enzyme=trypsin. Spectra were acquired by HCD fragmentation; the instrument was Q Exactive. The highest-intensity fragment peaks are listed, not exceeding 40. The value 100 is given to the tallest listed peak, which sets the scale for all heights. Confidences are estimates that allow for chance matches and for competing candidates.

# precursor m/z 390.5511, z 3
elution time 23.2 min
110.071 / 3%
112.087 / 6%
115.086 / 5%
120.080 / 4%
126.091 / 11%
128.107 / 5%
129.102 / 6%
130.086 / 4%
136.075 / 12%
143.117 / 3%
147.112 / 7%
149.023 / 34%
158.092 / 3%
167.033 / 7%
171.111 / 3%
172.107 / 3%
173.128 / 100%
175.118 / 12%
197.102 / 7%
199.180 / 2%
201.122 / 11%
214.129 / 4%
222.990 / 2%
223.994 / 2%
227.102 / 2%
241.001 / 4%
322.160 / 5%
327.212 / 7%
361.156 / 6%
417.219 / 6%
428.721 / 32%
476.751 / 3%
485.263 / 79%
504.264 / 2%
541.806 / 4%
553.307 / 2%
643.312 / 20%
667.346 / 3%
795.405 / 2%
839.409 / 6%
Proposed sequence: SLIGRPENQR
Confidence in the match: 99%
Other possibilities: none close
Mods: none; Theoretical neutral mass: 1168.6313 Da; Explained intensity: 69%; Precursor neutral mass: 1168.631 Da; Order not shown by the fragments: G4-R5, P6-E7, N8-Q9
Explained peaks:
173.128: a2
485.263: y8(2+)
428.721: y7(2+)
643.312: y5
175.118: y1
201.122: b2
327.212: IGR internal
839.409: y7-NH3
112.087: imm. R-NH3
417.219: y3
322.160: y5(2+)
541.806: y9(2+)
214.129: GR internal
143.117: IG-CO internal
158.092: y1-NH3
476.751: y8-NH3(2+)
171.111: IG internal
227.102: PE internal